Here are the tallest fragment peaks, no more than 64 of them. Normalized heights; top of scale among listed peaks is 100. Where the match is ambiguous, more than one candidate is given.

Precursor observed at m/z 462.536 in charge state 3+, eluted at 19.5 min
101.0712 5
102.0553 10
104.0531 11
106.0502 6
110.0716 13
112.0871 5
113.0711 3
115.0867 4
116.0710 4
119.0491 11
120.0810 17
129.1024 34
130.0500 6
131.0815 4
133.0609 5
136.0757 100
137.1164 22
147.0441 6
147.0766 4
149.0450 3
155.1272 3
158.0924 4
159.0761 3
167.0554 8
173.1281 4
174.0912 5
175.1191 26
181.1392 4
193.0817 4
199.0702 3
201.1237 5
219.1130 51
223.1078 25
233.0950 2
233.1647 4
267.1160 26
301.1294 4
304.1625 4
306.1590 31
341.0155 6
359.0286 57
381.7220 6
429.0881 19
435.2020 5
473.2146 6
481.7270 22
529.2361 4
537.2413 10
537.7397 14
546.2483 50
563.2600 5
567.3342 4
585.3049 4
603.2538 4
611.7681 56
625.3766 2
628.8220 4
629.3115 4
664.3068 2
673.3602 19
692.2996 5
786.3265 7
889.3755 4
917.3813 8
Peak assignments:
* 101.0712 = immonium Q
* 102.0553 = immonium E
* 104.0531 = immonium M
* 112.0871 = immonium R-NH3
* 136.0757 = immonium Y
* 158.0924 = y1-NH3
* 175.1191 = y1
* 267.1160 = a2
* 306.1590 = y2
* 435.2020 = y3
* 473.2146 = y7-NH3++
* 481.7270 = y7++
* 529.2361 = internal ENRE
* 537.2413 = y8-H2O++
* 537.7397 = y8-NH3++
* 546.2483 = y8++
* 563.2600 = y4
* 603.2538 = y9-NH3++
* 611.7681 = y9++
* 692.2996 = y5
Best candidate: YMENREQEMR (almost certain, 99%)
Formula: C55H88N18O20S2
Calculated mass: 1384.5864 Da
Backbone bonds with an ion: 8 of 9
Source protein: Paraspeckle component 1 (PSPC1, Q8WXF1)
Position in protein: 383-392
Taxon: Homo sapiens
Order not shown by the fragments: N4-R5

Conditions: This one is from Homo sapiens. For these spectra the fragmentation method was HCD.